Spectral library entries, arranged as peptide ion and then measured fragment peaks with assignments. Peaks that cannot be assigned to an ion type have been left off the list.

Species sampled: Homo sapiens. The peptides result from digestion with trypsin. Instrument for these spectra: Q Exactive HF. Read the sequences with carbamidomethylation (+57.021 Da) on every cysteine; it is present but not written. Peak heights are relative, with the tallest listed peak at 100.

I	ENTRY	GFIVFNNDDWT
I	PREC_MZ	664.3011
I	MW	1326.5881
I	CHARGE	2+
#mass, norm. int., Ion
159.0916, 100, imm. W
120.0809, 60, imm. F
318.1809, 51, b3
205.0972, 50, b2
177.1023, 37, a2
120.0657, 35, y1
262.1179, 16, FN internal
229.0940, 13, NN internal
459.1464, 9, NNDD internal
345.1037, 9, NDD internal
230.0776, 6, ND internal
417.2495, 6, b4
306.1446, 5, y2
288.1349, 5, y2-H2O
//
Confidence in the match: 0.99

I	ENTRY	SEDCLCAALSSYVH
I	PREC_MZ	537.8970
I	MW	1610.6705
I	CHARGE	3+
#mass, norm. int., Ion
156.0768, 100, y1
136.0757, 45, imm. Y
110.0715, 39, imm. H
133.0430, 28, imm. C(cam)
255.1442, 27, y2
592.2718, 26, y5
217.0816, 17, b2
189.0865, 16, a2
320.1235, 15, SSY-H2O internal
492.1390, 14, b4
201.1232, 14, LS internal
338.1322, 12, SSY internal
505.2407, 12, y4
314.0978, 11, b3-H2O
705.3559, 11, y6
574.2603, 7, y5-H2O
276.0647, 6, DC internal
251.1025, 6, SY internal
199.0713, 5, b2-H2O
605.2236, 5, b5
237.1347, 5, y2-H2O
765.2515, 5, b6
776.3911, 5, y7
173.1283, 5, LS-CO internal
332.1083, 4, b3
274.1206, 4, CL internal
303.1127, 4, CAA internal
263.1384, 4, YV internal
437.2024, 3, SSYV internal
577.2304, 3, a5
246.1262, 3, CL-CO internal
//
Confidence in the match: 0.99

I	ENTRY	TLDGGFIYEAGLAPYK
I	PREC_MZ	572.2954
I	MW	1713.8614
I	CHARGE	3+
#mass, norm. int., Ion
136.0760, 100, imm. Y
407.2293, 76, y3
120.0812, 65, imm. F
187.1445, 36, a2
719.4099, 28, y7
648.3716, 25, y6
478.2666, 22, y4
233.1288, 20, PY-CO internal
197.1289, 14, b2-H2O
310.1762, 13, y2
293.1138, 13, YE internal
261.1234, 12, PY internal
147.1130, 12, y1
230.0778, 11, DGG internal
377.1463, 11, DGGF internal
242.1503, 9, AGL internal
265.1185, 9, YE-CO internal
848.4543, 9, y8
591.2797, 9, b6
215.1396, 8, b2
129.1026, 7, y1-H2O
686.3509, 7, b7-H2O
130.0867, 7, y1-NH3
426.1990, 7, b5-H2O
1011.5195, 7, y9
262.1174, 6, GGF internal
389.2204, 5, y3-H2O
//
Confidence in the match: 0.99

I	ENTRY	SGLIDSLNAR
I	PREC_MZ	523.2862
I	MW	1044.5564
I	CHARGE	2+
#mass, norm. int., Ion
675.3429, 100, y6
788.4273, 53, y7
560.3161, 52, y5
258.1453, 34, b3
199.1809, 16, LI-CO internal
175.1194, 13, y1
173.1288, 8, SL-CO internal
145.0611, 7, b2
201.1238, 7, SL internal
360.1998, 7, y3
473.2828, 7, y4
229.1189, 5, ID internal
658.3207, 4, y6-NH3
343.1726, 4, y3-NH3
158.0927, 4, y1-NH3
227.1757, 4, LI internal
901.5120, 4, y8
657.3340, 3, y6-H2O
117.0662, 3, a2
230.1501, 3, a3
183.1129, 3, SL-H2O internal
228.1343, 3, LN internal
246.1562, 1, y2
542.3068, 1, y5-H2O
//
Confidence in the match: 0.99